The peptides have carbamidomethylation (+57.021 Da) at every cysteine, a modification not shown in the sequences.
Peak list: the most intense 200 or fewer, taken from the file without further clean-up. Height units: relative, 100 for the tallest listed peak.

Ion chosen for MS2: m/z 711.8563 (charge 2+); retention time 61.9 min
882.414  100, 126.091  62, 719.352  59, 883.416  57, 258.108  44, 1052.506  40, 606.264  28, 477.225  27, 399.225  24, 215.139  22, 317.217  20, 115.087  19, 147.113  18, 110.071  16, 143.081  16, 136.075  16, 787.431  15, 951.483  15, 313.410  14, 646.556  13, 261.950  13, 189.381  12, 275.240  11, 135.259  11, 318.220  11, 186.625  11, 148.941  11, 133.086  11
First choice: AADLK(+42.01)YIEACAR
Match probability: 99%
Other possibilities: none
Modifications: acetylation on K5
Elemental formula: C61H99N17O20S
Monoisotopic mass: 1421.6973 Da
Mass error: +0.5 ppm
Organism: Mus musculus
Peaks accounted for: 477.225 (y4); 606.264 (y5); 719.352 (y6); 882.414 (y7); 1052.506 (y8); 143.081 (b2); 258.108 (b3); 115.087 (a2); 399.225 (internal DLK(+42.01)); 126.091 (imm. K(ac)-17); 136.075 (imm. Y); 883.416 (y7 M+1)

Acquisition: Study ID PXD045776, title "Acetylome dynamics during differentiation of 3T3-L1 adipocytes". The biological material was derived from Mus musculus. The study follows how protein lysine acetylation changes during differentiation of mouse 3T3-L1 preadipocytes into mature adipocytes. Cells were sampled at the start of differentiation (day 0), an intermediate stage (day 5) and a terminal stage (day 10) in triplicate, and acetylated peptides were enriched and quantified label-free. Recorded for this sample: strain: 3T3-L1; material: differentiating adipocyte cells; extract: acetyl-lysine peptide immunoaffinity enrichment. The proteins were cleaved with trypsin. The peptides were measured on Q Exactive HF.